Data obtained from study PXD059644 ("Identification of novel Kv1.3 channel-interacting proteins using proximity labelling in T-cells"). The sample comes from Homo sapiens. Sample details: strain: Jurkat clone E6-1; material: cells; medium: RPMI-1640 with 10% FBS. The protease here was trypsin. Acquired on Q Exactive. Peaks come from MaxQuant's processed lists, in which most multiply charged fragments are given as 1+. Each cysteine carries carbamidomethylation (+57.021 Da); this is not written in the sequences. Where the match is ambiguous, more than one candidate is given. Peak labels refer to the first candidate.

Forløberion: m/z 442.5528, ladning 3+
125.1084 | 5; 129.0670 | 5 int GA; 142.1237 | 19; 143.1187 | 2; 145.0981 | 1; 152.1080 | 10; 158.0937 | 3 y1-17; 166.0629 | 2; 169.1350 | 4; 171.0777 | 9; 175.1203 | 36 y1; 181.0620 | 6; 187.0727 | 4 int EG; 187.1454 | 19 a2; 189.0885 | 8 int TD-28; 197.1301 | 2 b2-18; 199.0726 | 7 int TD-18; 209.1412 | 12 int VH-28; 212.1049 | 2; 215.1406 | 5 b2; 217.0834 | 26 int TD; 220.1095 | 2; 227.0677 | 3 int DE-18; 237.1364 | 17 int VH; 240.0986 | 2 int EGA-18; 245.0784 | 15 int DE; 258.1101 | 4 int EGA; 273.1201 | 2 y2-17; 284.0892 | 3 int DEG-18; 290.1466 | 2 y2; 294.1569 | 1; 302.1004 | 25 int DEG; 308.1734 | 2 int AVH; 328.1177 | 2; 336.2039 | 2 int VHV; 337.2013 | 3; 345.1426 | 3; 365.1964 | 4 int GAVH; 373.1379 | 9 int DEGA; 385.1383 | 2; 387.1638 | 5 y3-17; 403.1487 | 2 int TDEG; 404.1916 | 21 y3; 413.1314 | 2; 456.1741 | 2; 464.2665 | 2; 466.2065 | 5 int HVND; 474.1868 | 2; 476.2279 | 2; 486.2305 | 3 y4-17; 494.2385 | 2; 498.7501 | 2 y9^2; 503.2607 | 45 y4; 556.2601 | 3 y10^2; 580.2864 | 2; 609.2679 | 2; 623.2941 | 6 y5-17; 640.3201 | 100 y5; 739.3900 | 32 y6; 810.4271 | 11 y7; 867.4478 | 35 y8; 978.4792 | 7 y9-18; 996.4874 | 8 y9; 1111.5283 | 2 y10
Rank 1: LTDEGAVHVNDR
Match confidence: secure
Also possible: none found
Elemental formula: C54H88N18O21
Matched intensity: 85%
Cleavages seen: 10 of 11
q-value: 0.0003
Source protein: Protein transport protein Sec24B (SEC24B, O95487)
Protein positions: 1127-1138
Taxon: Homo sapiens
Precursor neutral mass: 1324.637 Da